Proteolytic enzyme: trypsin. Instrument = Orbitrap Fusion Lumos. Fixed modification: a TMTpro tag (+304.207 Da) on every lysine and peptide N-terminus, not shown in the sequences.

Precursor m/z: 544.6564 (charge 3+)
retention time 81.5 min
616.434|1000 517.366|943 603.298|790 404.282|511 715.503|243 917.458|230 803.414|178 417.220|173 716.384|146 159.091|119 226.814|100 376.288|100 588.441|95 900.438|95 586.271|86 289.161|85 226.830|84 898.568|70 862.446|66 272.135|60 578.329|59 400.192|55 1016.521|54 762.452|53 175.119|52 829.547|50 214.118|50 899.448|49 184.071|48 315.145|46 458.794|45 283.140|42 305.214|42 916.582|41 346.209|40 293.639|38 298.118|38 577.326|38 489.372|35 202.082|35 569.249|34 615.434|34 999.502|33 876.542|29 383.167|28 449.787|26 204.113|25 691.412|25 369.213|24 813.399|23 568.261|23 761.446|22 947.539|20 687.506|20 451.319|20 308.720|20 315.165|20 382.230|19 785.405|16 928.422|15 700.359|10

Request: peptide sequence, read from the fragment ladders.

The precursor m/z of 544.6564 at charge 3+ translates to a neutral mass of 1630.947 Da.

y ladder, read from the C-terminal end, beginning with water plus a proton (19.018):
y1 175.119: +156.101 = R
y2 289.161: +114.042 = N
y3 417.220: +128.059 = Q
y4 603.298: +186.078 = W
y5 716.384: +113.086 = L/I
y6 803.414: +87.030 = S
y7 917.458: +114.044 = N
y8 1016.521: +99.063 = V
Step from the last y ion to MH+: 615.43 = an unassigned stretch

b ladder as read from the N-terminus, with a proton (1.007) as the base:
b1 404.282: +403.275 = V with the terminal +304.21
b2 517.366: +113.084 = L/I
b3 616.434: +99.068 = V
b4 715.503: +99.069 = V
b5 829.547: +114.044 = N
b6 916.582: +87.035 = S

We match the spectrum to VLVVNSIWQNR, calculated mass 1630.948 Da. Caveat: nothing in these steps tells L from I.

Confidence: confident, 99%
Assigned peaks: W immonium = 159.091, y(1) = 175.119, internal NS-H2O = 184.071, internal NS = 202.082, internal VN = 214.118, y(2)-NH3 = 272.135, y(2) = 289.161, y(4)-NH3++ = 293.639, whole tag = 305.214, internal WQ = 315.145, internal NSI = 315.165, a(1) = 376.288, y(3)-NH3 = 400.192, b(1) = 404.282, y(3) = 417.220, a(2) = 489.372, b(2) = 517.366, y(4)-NH3 = 586.271, a(3) = 588.441, y(4) = 603.298, b(3) = 616.434, a(4) = 687.506, b(4) = 715.503, y(5) = 716.384, y(6)-H2O = 785.405, y(6) = 803.414, b(5) = 829.547, b(6)-H2O = 898.568, y(7)-H2O = 899.448, y(7)-NH3 = 900.438, b(6) = 916.582, y(7) = 917.458, y(8)-NH3 = 999.502, y(8) = 1016.521